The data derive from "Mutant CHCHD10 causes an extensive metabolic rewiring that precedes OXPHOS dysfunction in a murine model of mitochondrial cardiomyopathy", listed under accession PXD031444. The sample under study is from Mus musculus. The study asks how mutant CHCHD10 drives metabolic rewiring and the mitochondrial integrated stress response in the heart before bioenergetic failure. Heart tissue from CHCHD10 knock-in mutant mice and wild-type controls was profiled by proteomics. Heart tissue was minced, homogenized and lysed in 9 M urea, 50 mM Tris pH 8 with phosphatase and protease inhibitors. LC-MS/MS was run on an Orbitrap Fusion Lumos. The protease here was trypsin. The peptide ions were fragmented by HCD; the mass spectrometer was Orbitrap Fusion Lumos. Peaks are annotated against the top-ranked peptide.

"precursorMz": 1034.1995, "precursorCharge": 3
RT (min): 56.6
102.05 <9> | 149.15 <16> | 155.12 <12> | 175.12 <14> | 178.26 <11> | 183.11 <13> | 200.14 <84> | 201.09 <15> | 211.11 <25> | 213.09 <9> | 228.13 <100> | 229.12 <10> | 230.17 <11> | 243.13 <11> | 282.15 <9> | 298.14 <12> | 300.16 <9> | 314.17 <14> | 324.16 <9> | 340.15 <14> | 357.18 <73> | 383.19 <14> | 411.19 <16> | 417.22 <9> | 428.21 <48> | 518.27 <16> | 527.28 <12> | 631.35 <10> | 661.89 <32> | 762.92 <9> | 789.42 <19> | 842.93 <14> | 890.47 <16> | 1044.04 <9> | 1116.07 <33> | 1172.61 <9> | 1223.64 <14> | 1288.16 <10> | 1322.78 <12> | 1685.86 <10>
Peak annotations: 175.12 y1 +R; 417.22 y3 +QN; 518.27 y4 +T; 631.35 y5 +L; 789.42 y7 +GT; 890.47 y8 +T; 1322.78 y9 +K(+304.21); 661.89 y9^2+; 762.92 y11^2+ +SD; 842.93 y12^2+ +C(+57.02); 1044.04 y16^2+; 1116.07 y18^2+ +GS; 1172.61 y19^2+ +L; 228.13 b2 +NL; 357.18 b3 +E; 428.21 b4 +A; 527.28 b5 +V; 211.11 b2-NH3; 340.15 b3-NH3; 411.19 b4-NH3; 200.14 a2; 201.09 internal EA; 229.12 internal VE; 243.13 internal LE; 282.15 internal EAV-H2O; 300.16 internal EAV; 314.17 internal LEA; 102.05 imm(E)
Candidates, best first:
1. NLEAVETLGSTSTIC(+57.02)SDK(+304.21)TGTLTQNR 99%
Modified residues: carbamidomethylation on C15 and a TMTpro tag on K18 | Mass error: +2.8 ppm | Bonds covered: 16 of 25 | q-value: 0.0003